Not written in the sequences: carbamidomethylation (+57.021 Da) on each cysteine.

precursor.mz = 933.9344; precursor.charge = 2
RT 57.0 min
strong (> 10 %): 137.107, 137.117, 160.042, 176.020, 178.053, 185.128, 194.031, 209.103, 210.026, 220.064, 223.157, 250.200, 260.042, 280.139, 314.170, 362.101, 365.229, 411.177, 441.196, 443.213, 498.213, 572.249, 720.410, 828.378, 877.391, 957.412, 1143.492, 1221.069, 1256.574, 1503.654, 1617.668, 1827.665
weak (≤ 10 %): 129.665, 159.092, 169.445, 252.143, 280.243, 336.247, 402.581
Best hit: IK(+8)DMDLWEQQEEER(+10) - very strong
Calculated monoisotopic mass: 1865.8584 Da
Precursor error: -2.2 ppm
Explained intensity: 39%
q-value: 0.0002
Taxon: Homo sapiens
Peak identities:
* 159.092 = immonium W
* 185.128 = y1
* 250.200 = b2
* 314.170 = y2
* 362.101 = int DMD
* 365.229 = b3
* 443.213 = y3
* 498.213 = int K(+8)DMD
* 572.249 = y4
* 828.378 = y6
* 877.391 = y13++
* 957.412 = y7
* 1143.492 = y8
* 1256.574 = y9
* 1617.668 = y12

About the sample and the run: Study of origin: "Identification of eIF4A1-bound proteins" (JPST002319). Organism of origin: Homo sapiens. The study identifies proteins bound to the translation initiation factor eIF4A1 in HEK293 cells. Lysates from unlabelled naive cells and heavy-labelled cells expressing SBP-tagged eIF4A1 were subjected to streptavidin pulldown and pooled for a single SILAC LC-MS/MS analysis. Recorded for this sample: strain: HEK293; material: cells; extract: streptavidin pulldown; silac mix: light naive cells vs heavy SBP-tagged eIF4A1-expressing cells. The proteins had been digested by trypsin. Tandem mass spectra were obtained on Q Exactive.